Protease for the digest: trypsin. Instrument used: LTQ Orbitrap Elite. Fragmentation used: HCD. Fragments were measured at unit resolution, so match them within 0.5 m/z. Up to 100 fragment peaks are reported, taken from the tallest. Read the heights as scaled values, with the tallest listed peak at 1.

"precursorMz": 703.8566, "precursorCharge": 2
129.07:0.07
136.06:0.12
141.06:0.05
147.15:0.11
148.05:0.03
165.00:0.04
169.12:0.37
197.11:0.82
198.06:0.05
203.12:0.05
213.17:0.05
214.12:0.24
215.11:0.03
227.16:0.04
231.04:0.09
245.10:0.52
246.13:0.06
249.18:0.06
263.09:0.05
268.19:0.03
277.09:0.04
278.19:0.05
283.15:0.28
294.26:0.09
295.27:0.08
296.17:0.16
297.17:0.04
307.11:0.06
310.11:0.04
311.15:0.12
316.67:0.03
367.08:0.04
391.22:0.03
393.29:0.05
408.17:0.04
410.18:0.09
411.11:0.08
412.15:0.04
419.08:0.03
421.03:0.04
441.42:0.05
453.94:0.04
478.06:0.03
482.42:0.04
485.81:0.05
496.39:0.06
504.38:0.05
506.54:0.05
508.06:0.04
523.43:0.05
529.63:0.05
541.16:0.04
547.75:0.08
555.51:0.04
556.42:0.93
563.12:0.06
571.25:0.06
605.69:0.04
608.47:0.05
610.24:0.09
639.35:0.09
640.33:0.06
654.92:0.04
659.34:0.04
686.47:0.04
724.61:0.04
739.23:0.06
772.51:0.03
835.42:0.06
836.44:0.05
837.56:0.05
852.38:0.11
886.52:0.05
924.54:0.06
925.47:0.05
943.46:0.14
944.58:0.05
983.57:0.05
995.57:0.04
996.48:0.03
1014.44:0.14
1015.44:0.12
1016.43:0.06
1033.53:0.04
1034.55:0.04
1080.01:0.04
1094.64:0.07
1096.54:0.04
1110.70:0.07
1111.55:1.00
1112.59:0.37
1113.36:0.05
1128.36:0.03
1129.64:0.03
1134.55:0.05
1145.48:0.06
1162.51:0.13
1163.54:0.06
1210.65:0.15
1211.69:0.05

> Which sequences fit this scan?
VPVPAGNNSYNFK - firm

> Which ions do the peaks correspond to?
mz,ion
147.15,y1
294.26,y2
408.17,y3
571.25,y4
886.52,y7
943.46,y8
1014.44,y9
1111.55,y10
556.42,y10++
1210.65,y11
197.11,b2
296.17,b3
393.29,b4
391.22,y3-NH3
278.19,b3-H2O
1096.54,b11-NH3
169.12,a2
268.19,a3
136.06,imm(Y)
944.58,y8 isotope
1112.59,y10 isotope
1211.69,y11 isotope